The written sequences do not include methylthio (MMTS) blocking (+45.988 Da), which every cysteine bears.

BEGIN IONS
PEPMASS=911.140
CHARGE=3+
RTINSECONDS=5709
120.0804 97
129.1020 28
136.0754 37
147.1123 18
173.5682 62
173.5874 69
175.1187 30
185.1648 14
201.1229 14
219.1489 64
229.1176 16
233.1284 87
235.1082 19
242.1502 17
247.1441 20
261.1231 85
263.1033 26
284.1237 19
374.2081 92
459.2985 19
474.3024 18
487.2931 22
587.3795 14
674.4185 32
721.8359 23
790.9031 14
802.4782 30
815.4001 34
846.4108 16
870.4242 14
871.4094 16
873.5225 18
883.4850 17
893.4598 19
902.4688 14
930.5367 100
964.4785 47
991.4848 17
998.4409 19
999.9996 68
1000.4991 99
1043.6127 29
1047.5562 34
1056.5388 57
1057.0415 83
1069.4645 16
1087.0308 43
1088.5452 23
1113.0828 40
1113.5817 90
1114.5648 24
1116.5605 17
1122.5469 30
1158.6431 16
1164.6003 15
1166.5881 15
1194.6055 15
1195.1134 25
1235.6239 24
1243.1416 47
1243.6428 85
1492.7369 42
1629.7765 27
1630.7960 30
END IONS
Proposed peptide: FVPYLIAGIQHGCQDIGAQSLSVLR [0.99]
Source protein: Inosine-5'-monophosphate dehydrogenase 1 (Impdh1, P50096); Position in protein: 456-480; Species: Mus musculus; Observed mass: 2730.398 Da
Marked peaks: immonium F at 120.0804, immonium Y at 136.0754, y1 at 175.1187, a2 at 219.1489, internal-IAG at 242.1502, b2 at 247.1441, internal-PYL at 374.2081, y4 at 474.3024, internal-PYLI at 487.2931, y5 at 587.3795, y6 at 674.4185, y7 at 802.4782, y15++ at 815.4001, y16-H2O++ at 870.4242, y8 at 873.5225, y9 at 930.5367, y18++ at 964.4785, y19-NH3++ at 991.4848, y19++ at 999.9996, y19++ 13C at 1000.4991, y10 at 1043.6127, y20++ at 1056.5388, y20++ 13C at 1057.0415, y21++ at 1113.0828, y21++ 13C at 1113.5817, y11 at 1158.6431, y22++ at 1194.6055, y22++ 13C at 1195.1134, y23++ at 1243.1416, y23++ 13C at 1243.6428, y14 at 1492.7369, y15 at 1629.7765

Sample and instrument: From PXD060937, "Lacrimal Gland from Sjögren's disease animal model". Sample origin: Mus musculus. Conditions of this sample: material: lacrimal gland; strain: BALB/c; health: healthy control; time: 38 weeks of age; extract: urea lysate, S-Trap tryptic digest. The sample was digested using trypsin. Tandem mass spectra were obtained on Orbitrap Fusion ETD by means of HCD fragmentation.